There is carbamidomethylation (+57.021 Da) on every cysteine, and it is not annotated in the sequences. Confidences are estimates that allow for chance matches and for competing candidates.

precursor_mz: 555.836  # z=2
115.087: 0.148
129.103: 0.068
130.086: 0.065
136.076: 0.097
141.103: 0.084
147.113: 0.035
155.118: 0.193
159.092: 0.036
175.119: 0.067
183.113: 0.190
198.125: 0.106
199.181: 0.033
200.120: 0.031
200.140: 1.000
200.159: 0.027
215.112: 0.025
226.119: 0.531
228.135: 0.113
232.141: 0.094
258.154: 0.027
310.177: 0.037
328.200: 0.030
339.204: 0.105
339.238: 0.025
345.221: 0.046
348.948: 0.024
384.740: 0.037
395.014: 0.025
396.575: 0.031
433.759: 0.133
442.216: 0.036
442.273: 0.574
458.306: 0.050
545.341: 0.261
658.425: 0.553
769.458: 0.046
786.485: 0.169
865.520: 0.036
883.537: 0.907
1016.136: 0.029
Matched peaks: y(1) +R 175.119 | y(2) +G 232.141 | y(3) +I 345.221 | y(4) +L 458.306 | y(5) +S 545.341 | y(6) +L 658.425 | y(7) +Q 786.485 | y(8) +P 883.537 | y(8) 2+ 442.273 | b(2) +NI 228.135 | y(2)-NH3 215.112 | y(3)-NH3 328.200 | y(7)-NH3 769.458 | y(7)-H2O 2+ 384.740 | y(8)-H2O 865.520 | y(8)-NH3 2+ 433.759 | a(2) 200.140 | int PQ-CO 198.125 | int PQ 226.119 | int IPQ 339.204
Candidate sequences:
1. NIPQLSLIGR, firm
Mods: none; Molecular formula: C49H87N15O14; Monoisotopic mass: 1109.6557 Da; Intensity explained: 80%; Cleavages seen: 8 of 9; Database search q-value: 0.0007; Source protein: Apolipoprotein B-100 (LOC106571178, A0A1S3M854); Measured neutral mass: 1109.657 Da; Order taken from the database: N1-I2

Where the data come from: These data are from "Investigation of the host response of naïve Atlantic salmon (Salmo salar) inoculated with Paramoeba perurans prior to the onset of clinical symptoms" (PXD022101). The sample originates from Salmo salar. Recorded for this sample: material: blood serum. The proteins had been digested by trypsin. Instrument: Q Exactive; fragmentation: HCD.